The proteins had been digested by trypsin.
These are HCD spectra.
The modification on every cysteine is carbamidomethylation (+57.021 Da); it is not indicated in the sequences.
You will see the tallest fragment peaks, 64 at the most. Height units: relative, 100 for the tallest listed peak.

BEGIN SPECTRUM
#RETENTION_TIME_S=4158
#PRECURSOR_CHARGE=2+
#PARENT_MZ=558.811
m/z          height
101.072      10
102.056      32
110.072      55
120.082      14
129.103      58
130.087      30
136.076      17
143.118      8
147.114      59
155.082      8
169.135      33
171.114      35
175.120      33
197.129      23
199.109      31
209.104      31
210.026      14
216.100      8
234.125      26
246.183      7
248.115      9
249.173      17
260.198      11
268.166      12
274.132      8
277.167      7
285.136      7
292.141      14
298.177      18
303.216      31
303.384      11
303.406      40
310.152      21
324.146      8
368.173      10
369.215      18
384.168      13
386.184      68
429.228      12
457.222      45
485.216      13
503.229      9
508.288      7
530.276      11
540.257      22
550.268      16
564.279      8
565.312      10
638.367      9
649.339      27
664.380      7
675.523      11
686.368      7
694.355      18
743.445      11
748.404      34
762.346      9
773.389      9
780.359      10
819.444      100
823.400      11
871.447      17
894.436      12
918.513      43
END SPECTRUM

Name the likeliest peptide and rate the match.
{"TPVAVVCSGVK": "99%"}

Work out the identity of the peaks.
819.44 = y8; 147.11 = y1; 129.10 = y1-18; 918.51 = y9; 171.11 = a2; 748.40 = y7; 199.11 = b2; 130.09 = y1-17; 649.34 = y6; 298.18 = b3; 369.22 = b4; 871.45 = b9; 550.27 = y5; 268.17 = PVA internal; 246.18 = y2; 508.29 = y10(2+)

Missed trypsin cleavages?
Missed sites: 0.